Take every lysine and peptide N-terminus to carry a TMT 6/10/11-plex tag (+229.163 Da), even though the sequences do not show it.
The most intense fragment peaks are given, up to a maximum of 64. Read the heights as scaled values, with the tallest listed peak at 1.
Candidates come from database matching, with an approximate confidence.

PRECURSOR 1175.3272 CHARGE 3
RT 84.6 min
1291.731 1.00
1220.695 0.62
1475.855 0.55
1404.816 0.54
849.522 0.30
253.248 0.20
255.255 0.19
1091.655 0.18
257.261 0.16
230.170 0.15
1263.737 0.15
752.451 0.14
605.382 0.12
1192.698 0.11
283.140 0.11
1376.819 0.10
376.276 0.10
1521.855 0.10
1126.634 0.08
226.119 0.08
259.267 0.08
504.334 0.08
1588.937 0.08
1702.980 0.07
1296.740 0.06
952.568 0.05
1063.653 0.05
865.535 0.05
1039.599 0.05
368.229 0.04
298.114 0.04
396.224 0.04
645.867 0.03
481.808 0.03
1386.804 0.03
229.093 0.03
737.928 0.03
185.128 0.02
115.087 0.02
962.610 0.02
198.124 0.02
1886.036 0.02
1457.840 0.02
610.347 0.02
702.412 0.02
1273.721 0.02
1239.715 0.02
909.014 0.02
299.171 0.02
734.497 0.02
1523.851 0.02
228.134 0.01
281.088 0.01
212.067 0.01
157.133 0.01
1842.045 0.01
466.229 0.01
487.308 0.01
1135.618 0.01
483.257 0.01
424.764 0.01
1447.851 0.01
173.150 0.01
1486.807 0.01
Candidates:
* FKDLEEAIALNNSVPQGLSSSIFTQK (secure)
Mods: only the fixed ones | Calculated mass: 3522.9542 Da | Precursor error: +1.6 ppm | Explained intensity: 85% | Backbone bonds with an ion: 22 of 25 | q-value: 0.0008 | Measured neutral mass: 3522.960 Da | Order not fixed by the main ion series: F1-K2, S13-V14, P15-Q16
Peak annotations: 157.133 = internal-AI-28, 185.128 = internal-AI, 198.124 = internal-PQ-28, 226.119 = internal-PQ, 228.134 = internal-LN, 229.093 = internal-NN, 230.170 = tag ion, 283.140 = internal-PQG, 299.171 = internal-ALN, 376.276 = y1, 396.224 = internal-PQGL, 481.808 = b4^2, 483.257 = internal-PQGLS, 487.308 = y2-17, 504.334 = y2, 605.382 = y3, 734.497 = b2, 752.451 = y4, 849.522 = b3, 865.535 = y5, 909.014 = b12^2, 952.568 = y6, 962.610 = b4, 1039.599 = y7, 1063.653 = a5, 1091.655 = b5, 1126.634 = y8, 1192.698 = a6, 1220.695 = b6, 1239.715 = y9, 1263.737 = a7, 1273.721 = b7-18, 1291.731 = b7, 1296.740 = y10, 1376.819 = a8, 1386.804 = b8-18, 1404.816 = b8, 1447.851 = a9, 1457.840 = b9-18, 1475.855 = b9, 1521.855 = y12, 1588.937 = b10, 1702.980 = b11, 1886.036 = b13-18

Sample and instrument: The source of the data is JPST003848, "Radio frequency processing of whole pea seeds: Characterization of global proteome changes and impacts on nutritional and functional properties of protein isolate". The analysed material came from Lathyrus oleraceus subsp. oleraceus. Proteins were proteolysed with trypsin. Note that the instrument was Q Exactive.